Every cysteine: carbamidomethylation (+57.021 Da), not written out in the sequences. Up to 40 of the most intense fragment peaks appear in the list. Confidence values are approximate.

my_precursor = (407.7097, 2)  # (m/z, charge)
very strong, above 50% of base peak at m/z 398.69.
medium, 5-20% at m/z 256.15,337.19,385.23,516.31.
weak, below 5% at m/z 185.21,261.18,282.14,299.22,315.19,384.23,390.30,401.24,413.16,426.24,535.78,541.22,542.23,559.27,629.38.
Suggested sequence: QGLMEAR[Label:13C(6)15N(4)]
Certainty: 99%
PTMs: a heavy SILAC label on R7 | Elemental formula: C26[13C]6H57N7[15N]4O11S | Precursor error: +0.7 ppm | Matched intensity: 85% | Cleavages seen: 4 of 6 | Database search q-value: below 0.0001 | Organism: Staphylococcus aureus | Observed mass: 813.405 Da | Residues whose order the peaks leave open: Q1-L3
What each peak is: {"y_1": 185.21, "y_2": 256.15, "y_3": 385.23, "precursor-H2O(2+)": 398.69, "b_4-NH3": 413.16, "y_4": 516.31, "b_5-NH3": 542.23, "b_5": 559.27}

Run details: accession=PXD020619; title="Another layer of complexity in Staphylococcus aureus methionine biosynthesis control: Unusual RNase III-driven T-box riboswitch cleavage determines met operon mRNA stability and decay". This one is from Staphylococcus aureus subsp. aureus str. Newman. The study examines how a T-box riboswitch and RNase III/RNase J-mediated RNA decay control the methionine biosynthesis operon metICFE-mdh in Staphylococcus aureus. For proteomics, bacteria grown in chemically defined medium without methionine were given methionine and sampled over time, both for label-free protein quantification and for protein half-life determination by a SILAC-style heavy/light arginine and lysine medium switch. Peptides were produced with trypsin as the protease. These are CID spectra. Fragment m/z values are accurate only to about 0.5.